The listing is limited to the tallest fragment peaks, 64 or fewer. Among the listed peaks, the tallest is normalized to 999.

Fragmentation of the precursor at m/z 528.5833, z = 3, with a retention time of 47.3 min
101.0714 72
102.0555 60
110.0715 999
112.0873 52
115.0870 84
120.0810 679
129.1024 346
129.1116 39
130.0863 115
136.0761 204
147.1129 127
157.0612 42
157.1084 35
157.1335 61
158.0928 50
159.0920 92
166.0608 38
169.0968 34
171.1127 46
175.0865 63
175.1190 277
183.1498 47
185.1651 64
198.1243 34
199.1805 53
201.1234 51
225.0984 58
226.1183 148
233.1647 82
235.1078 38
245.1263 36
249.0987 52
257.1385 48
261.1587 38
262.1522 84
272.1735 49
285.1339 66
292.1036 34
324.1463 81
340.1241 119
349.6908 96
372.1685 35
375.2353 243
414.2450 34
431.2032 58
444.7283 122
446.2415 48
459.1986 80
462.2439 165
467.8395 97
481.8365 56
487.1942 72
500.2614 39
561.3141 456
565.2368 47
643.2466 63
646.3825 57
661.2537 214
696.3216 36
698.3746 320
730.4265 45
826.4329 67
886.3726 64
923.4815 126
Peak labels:
- y(1), 175.1190
- y(2), 262.1522
- y(3), 375.2353
- y(4), 561.3141
- y(5), 698.3746
- y(5)^2+, 349.6908
- y(6), 826.4329
- y(7), 923.4815
- y(7)^2+, 462.2439
- b(4), 459.1986
- b(6), 661.2537
- b(8), 886.3726
- y(1)-H2O, 157.1084
- y(1)-NH3, 158.0928
- y(2)-NH3, 245.1263
- b(2)-H2O, 157.0612
- b(6)-H2O, 643.2466
- a(4), 431.2032
- int PQ-CO, 198.1243
- int LS, 201.1234
- int HS, 225.0984
- int PQ, 226.1183
- int SF, 235.1078
- int FH-CO, 257.1385
- int FH, 285.1339
- int HW, 324.1463
- int HSD, 340.1241
- int SFH, 372.1685
- int FHSD, 487.1942
- imm(Q), 101.0714
- imm(H), 110.0715
- imm(R-NH3), 112.0873
- imm(F), 120.0810
- imm(W), 159.0920
Suggested sequence: SSFHSDPQHWLSR
Posterior probability: 99%
Modified residues: none | Chemical formula: C70H98N22O21 | Share of listed intensity explained: 70% | Cleavages seen: 8 of 12 | Species: Homo sapiens | Measured neutral mass: 1582.728 Da

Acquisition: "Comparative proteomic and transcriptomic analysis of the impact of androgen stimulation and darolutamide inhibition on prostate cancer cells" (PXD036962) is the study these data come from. This one is from Homo sapiens. Sample details: strain: VCaP; material: prostate cancer cell line. Enzyme: trypsin. Instrument = Q Exactive Plus; fragmentation = HCD.